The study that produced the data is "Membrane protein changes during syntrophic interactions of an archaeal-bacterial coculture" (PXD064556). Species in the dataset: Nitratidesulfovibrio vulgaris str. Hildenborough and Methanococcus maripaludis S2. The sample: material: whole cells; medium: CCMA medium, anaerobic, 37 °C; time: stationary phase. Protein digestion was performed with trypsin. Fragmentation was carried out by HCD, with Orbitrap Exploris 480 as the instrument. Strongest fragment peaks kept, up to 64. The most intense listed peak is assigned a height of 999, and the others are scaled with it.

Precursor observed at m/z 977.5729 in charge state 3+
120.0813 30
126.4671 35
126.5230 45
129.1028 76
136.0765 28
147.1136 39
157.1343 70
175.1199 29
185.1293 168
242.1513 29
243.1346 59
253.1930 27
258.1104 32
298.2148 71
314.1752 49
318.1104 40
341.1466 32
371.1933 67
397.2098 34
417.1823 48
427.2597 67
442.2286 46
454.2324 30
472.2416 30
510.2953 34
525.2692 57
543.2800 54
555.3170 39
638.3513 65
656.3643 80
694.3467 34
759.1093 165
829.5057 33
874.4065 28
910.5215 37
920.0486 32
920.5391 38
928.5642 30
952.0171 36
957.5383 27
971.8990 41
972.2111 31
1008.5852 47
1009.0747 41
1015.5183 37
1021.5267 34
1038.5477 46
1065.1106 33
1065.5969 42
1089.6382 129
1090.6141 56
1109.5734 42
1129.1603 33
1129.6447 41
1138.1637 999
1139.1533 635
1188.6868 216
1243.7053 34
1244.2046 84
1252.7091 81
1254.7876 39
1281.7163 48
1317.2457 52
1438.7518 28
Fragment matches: y1 +K at 147.11, y9 at 829.51, y13 at 1254.79, y19²⁺ at 920.05, y22²⁺ +PEL at 1089.64, y23²⁺ +P at 1138.16, y24²⁺ +T at 1188.69, y25²⁺ +Q at 1252.71, y26²⁺ +E at 1317.25, b2 +IA at 185.13, b3 +L at 298.21, b4 +E at 427.26, b5 +Q at 555.32, b6 +T at 656.36, y1-H2O at 129.10, y23-H2O²⁺ at 1129.16, y23-NH3²⁺ at 1129.64, y25-H2O²⁺ at 1243.71, y25-NH3²⁺ at 1244.20, b6-H2O at 638.35, a2 at 157.13, prec-NH3³⁺ at 971.90, internal GAL at 242.15, internal LE at 243.13, internal EQ at 258.11, internal ALE at 314.18, internal LEQ at 371.19, internal LEQT at 472.24
Best candidate: IALEQTPPELAADIVDRGIVLTGGGALLK
Confidence: very likely
Not ruled out: none found
Molecular formula: C131H224N34O41
Explained intensity: 57%
From protein: Cell shape-determining protein MreB (mreB-1, Q72DZ0)